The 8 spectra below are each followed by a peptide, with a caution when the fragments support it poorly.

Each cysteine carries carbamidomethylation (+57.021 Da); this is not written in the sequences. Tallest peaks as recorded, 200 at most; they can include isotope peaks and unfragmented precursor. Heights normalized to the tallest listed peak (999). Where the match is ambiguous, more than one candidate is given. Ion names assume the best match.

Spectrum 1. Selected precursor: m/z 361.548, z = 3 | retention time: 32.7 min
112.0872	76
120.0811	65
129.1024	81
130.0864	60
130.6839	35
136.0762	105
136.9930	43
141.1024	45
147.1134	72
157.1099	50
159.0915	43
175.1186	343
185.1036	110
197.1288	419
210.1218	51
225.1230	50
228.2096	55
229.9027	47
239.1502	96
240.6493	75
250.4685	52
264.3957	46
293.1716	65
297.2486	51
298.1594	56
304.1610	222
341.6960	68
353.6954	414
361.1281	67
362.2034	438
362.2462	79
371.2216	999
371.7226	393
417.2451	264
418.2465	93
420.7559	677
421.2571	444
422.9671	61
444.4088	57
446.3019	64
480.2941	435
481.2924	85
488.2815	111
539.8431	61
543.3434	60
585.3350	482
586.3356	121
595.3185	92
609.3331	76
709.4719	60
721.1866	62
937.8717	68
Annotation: 112.09 = imm(R-NH3), 157.11 = y1-H2O, 175.12 = y1, 225.12 = b2-H2O, 240.65 = b4-H2O++, 293.17 = y5++, 304.16 = y2, 371.22 = y6++, 371.72 = y6++ iso1, 417.25 = y3, 418.25 = y3 iso1, 420.76 = y7++, 421.26 = y7++ iso1, 480.29 = b4-H2O, 488.28 = y4, 585.34 = y5, 586.34 = y5 iso1
Assignment: ELVRPALER
Match confidence: very high, 99%
Could also be: -
Modifications: none
Molecular formula: C47H83N15O14

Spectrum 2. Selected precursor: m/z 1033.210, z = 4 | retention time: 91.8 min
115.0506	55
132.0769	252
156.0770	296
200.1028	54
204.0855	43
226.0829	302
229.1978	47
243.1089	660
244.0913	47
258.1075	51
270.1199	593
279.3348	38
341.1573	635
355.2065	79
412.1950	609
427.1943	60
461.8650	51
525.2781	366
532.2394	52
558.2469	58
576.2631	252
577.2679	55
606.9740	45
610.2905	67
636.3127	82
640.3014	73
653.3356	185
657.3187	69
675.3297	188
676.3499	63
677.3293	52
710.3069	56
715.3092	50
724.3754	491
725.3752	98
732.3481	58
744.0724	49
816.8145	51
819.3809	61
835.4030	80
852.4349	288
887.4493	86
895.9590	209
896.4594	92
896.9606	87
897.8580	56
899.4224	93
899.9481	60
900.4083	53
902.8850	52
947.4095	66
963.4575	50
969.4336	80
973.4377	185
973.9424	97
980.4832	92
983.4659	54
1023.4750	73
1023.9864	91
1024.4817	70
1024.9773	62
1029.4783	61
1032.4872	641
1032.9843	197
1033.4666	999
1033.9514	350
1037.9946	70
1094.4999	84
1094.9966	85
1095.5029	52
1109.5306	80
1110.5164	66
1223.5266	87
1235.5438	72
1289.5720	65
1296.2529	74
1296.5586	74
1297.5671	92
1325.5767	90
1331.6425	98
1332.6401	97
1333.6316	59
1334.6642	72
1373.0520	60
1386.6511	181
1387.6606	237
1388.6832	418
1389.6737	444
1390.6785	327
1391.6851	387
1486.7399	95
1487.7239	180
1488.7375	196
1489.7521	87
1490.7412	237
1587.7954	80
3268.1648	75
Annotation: 115.05 = internal-GG, 156.08 = y1, 200.10 = internal-QA, 226.08 = b2-NH3, 243.11 = b2, 258.11 = internal-EQ, 270.12 = y3, 341.16 = y4, 412.20 = y5, 427.19 = b4, 525.28 = y6, 636.31 = y7-NH3, 653.34 = y7, 710.31 = b7, 724.38 = y8, 725.38 = y8 iso1, 835.40 = y9-NH3, 852.43 = y9, 963.46 = y10-NH3, 980.48 = y10, 1094.50 = b22++, 1095.00 = b22++ iso1, 1095.50 = b22++ iso2, 1109.53 = y11, 1296.25 = y38+++
Assignment: NQPSPDAAASQTQTSPAHPSVDPCTEESEEQQAQLAAGGH with an M+1 precursor
Match confidence: moderate, 80%
Could also be: -

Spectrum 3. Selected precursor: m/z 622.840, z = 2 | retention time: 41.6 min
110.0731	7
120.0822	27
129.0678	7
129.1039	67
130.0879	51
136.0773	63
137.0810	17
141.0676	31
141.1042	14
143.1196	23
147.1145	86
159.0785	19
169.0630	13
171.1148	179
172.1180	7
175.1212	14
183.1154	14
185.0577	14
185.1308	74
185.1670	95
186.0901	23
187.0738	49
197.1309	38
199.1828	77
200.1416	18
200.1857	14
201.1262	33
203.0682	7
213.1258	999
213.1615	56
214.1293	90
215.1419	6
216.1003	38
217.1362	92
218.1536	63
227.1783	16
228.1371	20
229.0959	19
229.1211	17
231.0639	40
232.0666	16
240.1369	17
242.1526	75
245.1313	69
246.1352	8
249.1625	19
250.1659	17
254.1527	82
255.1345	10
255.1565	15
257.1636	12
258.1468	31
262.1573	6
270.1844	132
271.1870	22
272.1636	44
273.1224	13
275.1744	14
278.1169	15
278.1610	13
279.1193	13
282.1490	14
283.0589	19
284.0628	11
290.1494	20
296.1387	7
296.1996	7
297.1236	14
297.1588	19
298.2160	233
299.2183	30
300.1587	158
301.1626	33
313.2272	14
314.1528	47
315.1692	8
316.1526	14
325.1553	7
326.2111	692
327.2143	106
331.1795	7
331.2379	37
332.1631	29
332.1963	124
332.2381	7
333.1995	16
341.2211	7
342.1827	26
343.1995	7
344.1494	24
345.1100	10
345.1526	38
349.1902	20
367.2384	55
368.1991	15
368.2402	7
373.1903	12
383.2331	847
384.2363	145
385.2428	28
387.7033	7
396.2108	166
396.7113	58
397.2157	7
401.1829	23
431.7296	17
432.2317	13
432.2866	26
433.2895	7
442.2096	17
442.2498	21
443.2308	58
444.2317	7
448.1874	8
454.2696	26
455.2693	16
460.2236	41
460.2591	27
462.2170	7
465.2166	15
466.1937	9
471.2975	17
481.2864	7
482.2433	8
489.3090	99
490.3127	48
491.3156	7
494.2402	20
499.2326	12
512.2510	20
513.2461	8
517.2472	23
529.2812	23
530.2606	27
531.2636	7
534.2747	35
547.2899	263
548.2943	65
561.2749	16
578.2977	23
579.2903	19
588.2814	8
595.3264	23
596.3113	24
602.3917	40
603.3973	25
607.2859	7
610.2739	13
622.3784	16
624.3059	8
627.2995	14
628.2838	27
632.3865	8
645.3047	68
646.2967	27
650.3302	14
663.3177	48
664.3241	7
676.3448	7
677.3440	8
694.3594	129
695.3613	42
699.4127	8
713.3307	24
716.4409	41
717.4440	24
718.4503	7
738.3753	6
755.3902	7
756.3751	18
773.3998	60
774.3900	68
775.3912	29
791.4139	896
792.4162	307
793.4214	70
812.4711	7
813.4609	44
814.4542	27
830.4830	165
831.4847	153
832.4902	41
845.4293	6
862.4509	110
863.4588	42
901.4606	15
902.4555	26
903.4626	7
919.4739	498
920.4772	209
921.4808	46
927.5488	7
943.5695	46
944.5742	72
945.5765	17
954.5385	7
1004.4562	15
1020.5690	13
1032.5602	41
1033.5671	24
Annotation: 120.08 = imm(F), 129.07 = internal-GA, 129.10 = y1-H2O, 130.09 = y1-NH3, 143.12 = internal-IG-CO, 147.11 = y1, 171.11 = internal-IG, 172.12 = internal-IG iso1, 185.13 = a2, 185.17 = internal-VI-CO, 186.09 = internal-QG, 213.13 = b2, 213.16 = internal-VI, 214.13 = b2 iso1, 216.10 = internal-SQ, 217.14 = internal-PF-CO, 242.15 = internal-IGA, 245.13 = internal-PF, 246.14 = internal-PF iso1, 257.16 = y2-H2O, 258.15 = y2-NH3, 270.18 = internal-VIG, 271.19 = internal-VIG iso1, 273.12 = internal-SQG, 275.17 = y2, 298.22 = a3, 299.22 = a3 iso1, 314.15 = internal-PFS-H2O, 315.17 = y3-NH3, 326.21 = b3, 327.21 = b3 iso1, 332.16 = internal-PFS, 332.20 = y3, 333.20 = y3 iso1, 341.22 = internal-VIGA, 373.19 = internal-GAPF, 383.23 = b4, 384.24 = b4 iso1, 385.24 = b4 iso2, 396.21 = y7++, 396.71 = y7++ iso1, 397.22 = y7++ iso2, 401.18 = internal-SQGQ, 431.73 = y8++, 432.23 = y8++ iso1, 443.23 = y4-NH3, 444.23 = y4-NH3 iso1, 454.27 = b5, 455.27 = b5 iso1, 460.22 = internal-PFSQ, 460.26 = y4, 517.25 = internal-PFSQG, 529.28 = y5-H2O, 530.26 = y5-NH3, 531.26 = y5-NH3 iso1, 547.29 = y5, 548.29 = y5 iso1, 645.30 = internal-PFSQGQ, 676.34 = y6-H2O, 694.36 = y6, 695.36 = y6 iso1, 773.40 = y7-H2O, 774.39 = y7-NH3, 775.39 = y7-NH3 iso1, 791.41 = y7, 792.42 = y7 iso1, 793.42 = y7 iso2, 845.43 = y8-NH3, 862.45 = y8, 863.46 = y8 iso1, 901.46 = y9-H2O, 902.46 = y9-NH3, 903.46 = y9-NH3 iso1, 919.47 = y9, 920.48 = y9 iso1, 921.48 = y9 iso2, 1032.56 = y10, 1033.57 = y10 iso1
Assignment: (ac)-AVIGAPFSQGQK
Match confidence: very high, 99%
Could also be: -
Modifications: acetylation on the N-terminus
Molecular formula: C56H89N15O17
Protein: Arginase-2, mitochondrial (ARG2, P78540)

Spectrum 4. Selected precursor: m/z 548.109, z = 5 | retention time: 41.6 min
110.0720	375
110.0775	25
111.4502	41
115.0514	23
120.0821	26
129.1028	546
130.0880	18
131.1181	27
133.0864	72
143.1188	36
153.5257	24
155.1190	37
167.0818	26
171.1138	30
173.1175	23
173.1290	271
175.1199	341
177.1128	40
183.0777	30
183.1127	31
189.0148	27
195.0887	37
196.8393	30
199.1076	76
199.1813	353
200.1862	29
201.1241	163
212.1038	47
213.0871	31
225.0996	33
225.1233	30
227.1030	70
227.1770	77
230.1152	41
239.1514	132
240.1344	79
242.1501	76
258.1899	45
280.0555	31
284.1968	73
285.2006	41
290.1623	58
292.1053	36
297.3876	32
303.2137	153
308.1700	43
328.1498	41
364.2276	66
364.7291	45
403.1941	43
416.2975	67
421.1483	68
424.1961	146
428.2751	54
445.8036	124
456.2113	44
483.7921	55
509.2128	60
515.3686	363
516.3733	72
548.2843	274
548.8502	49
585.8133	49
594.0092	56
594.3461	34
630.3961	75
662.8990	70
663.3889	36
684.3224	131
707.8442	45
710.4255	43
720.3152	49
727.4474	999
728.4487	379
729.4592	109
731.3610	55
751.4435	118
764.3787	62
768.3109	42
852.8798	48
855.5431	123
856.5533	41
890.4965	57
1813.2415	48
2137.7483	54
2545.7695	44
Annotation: 110.07 = imm(H), 143.12 = internal-LG-CO, 171.11 = internal-LG, 175.12 = y1, 199.11 = internal-PE-CO, 199.18 = a2, 200.19 = a2 iso1, 212.10 = internal-TQ-H2O, 213.09 = internal-PD, 225.10 = internal-HS, 227.10 = internal-PE, 227.18 = b2, 230.12 = internal-TQ, 242.15 = internal-QL, 258.19 = y4++, 284.20 = b3, 303.21 = y2, 308.17 = internal-GIH, 328.15 = internal-PET, 364.23 = y6++, 364.73 = y6++ iso1, 416.30 = y3, 424.20 = internal-HSAQ, 428.28 = y7++, 456.21 = internal-PETQ, 483.79 = y8-NH3++, 515.37 = y4, 516.37 = y4 iso1, 594.01 = y15+++, 594.35 = y15+++ iso1, 630.40 = y5, 662.90 = y11++, 684.32 = internal-PETQLD, 710.43 = y6-NH3, 727.45 = y6, 728.45 = y6 iso1, 855.54 = y7, 856.55 = y7 iso1, 890.50 = y15++
Assignment: LLGIHSAQHPETQLDLQKPDVIKR
Match confidence: high, 90%
Could also be: -
Modifications: none
Molecular formula: C121H202N36O36
Protein: Centrosomal protein of 85 kDa (CEP85, Q6P2H3)

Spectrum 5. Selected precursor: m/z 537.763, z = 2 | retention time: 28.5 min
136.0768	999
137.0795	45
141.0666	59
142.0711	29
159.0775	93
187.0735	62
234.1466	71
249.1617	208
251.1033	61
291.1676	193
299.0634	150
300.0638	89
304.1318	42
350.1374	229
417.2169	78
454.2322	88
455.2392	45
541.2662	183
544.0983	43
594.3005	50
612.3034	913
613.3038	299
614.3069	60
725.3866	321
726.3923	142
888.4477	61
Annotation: 136.08 = imm(Y), 137.08 = imm(Y) iso1, 159.08 = a2, 187.07 = b2, 234.15 = y2, 251.10 = internal-SY, 291.17 = y3, 350.14 = b3, 454.23 = y4, 455.24 = y4 iso1, 541.27 = y5, 612.30 = y6, 613.30 = y6 iso1, 614.31 = y6 iso2, 725.39 = y7, 726.39 = y7 iso1, 888.45 = y8
Assignment: ADYIASYGSK
Match confidence: very high, 99%
Could also be: -
Modifications: none
Molecular formula: C48H71N11O17
Protein: Geranylgeranyl transferase type-2 subunit beta (RABGGTB, P53611)

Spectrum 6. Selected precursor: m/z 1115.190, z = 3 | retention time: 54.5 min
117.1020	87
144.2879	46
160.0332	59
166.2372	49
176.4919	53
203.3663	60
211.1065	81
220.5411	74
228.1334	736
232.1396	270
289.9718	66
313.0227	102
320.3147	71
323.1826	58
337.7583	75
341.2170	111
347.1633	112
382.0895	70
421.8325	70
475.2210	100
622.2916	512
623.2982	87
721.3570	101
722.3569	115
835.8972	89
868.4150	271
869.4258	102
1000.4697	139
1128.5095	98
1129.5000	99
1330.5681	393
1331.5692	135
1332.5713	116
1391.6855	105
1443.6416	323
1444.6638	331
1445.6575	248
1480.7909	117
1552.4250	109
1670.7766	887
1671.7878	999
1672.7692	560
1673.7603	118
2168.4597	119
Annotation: 228.13 = internal-VQ, 232.14 = y2, 341.22 = internal-VQL, 347.16 = y3, 475.22 = y4, 622.29 = y5, 623.30 = y5 iso1, 721.36 = y6, 835.90 = y14++, 868.42 = y7, 869.43 = y7 iso1, 1128.51 = y9, 1330.57 = y11, 1331.57 = y11 iso1, 1332.57 = y11 iso2, 1443.64 = y12, 1670.78 = y14, 1671.79 = y14 iso1
Assignment: (carb)-MSQADLELDYNPPRVQLSDEMFVFQDGR
Match confidence: high, 90%
Could also be: -
Modifications: carbamylation on the N-terminus
Molecular formula: C144H219N39O49S2
Protein: Protein chibby homolog 2 (CBY2, Q8NA61)

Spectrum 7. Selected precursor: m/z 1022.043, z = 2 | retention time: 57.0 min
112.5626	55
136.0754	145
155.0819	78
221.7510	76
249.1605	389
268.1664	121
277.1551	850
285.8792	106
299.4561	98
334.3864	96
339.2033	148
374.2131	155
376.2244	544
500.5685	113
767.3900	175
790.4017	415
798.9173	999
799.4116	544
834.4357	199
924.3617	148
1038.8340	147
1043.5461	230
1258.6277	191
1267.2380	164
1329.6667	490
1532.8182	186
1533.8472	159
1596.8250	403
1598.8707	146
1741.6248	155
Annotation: 136.08 = imm(Y), 155.08 = internal-PG, 249.16 = a2, 268.17 = internal-VAP, 277.16 = b2, 339.20 = internal-APGI, 374.21 = y3, 376.22 = b3, 767.39 = y6, 790.40 = y14-NH3++, 798.92 = y14++, 799.41 = y14++ iso1, 834.44 = y15++, 1043.55 = y8, 1258.63 = y10, 1329.67 = y11, 1532.82 = y14-CH4SO, 1596.83 = y14
Assignment: IYVAPGIANTYLFM(ox)VQAR
Match confidence: high, 90%
Could also be: -
Modifications: oxidation on M14
Molecular formula: C95H147N23O25S
Protein: Beta-1,4-galactosyltransferase 6 (B4GALT6, Q9UBX8)

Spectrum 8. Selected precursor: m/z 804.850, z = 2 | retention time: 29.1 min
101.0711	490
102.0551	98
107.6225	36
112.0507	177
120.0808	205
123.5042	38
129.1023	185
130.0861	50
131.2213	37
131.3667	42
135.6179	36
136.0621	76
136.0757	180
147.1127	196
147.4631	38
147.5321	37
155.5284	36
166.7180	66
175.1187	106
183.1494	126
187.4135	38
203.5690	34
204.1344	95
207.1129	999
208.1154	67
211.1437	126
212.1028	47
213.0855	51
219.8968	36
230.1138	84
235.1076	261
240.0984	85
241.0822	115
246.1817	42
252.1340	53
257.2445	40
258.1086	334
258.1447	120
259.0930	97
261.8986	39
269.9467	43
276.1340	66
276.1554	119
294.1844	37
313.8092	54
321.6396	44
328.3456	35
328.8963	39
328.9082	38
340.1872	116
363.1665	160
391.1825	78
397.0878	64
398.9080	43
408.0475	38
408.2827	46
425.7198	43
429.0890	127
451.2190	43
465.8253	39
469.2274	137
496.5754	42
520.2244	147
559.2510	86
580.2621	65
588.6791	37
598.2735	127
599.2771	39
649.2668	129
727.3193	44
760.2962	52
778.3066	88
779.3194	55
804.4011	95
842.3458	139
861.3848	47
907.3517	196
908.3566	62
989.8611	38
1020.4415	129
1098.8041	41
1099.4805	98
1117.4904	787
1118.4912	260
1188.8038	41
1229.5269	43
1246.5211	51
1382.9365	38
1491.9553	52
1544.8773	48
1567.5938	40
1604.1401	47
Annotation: 101.07 = imm(Q), 102.06 = imm(E), 120.08 = imm(F), 129.10 = y1-H2O, 130.09 = y1-NH3, 147.11 = y1, 183.15 = internal-PL-CO, 207.11 = a2, 208.12 = a2 iso1, 211.14 = internal-PL, 230.11 = internal-QE-CO, 235.11 = b2, 240.10 = internal-QE-H2O, 241.08 = internal-EE-H2O, 258.11 = internal-QE, 258.14 = y2-H2O, 259.09 = internal-EE, 276.13 = internal-FQ, 276.16 = y2, 340.19 = internal-EPL, 363.17 = b3, 391.18 = y3, 469.23 = internal-EPLE, 520.22 = y4, 559.25 = y9++, 598.27 = internal-PLEEE, 599.28 = internal-PLEEE iso1, 649.27 = y5, 727.32 = internal-PLEEEE, 760.30 = y6-H2O, 778.31 = y6, 907.35 = y7, 908.36 = y7 iso1, 1020.44 = y8, 1099.48 = y9-H2O, 1117.49 = y9, 1118.49 = y9 iso1, 1246.52 = y10
Assignment: SFQEPLEEEEDEK
Match confidence: very high, 99%
Could also be: -
Modifications: none
Molecular formula: C68H101N15O30
Protein: N-lysine methyltransferase SETD6 (SETD6, Q8TBK2)

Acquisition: Sample origin: Homo sapiens. These are HCD spectra.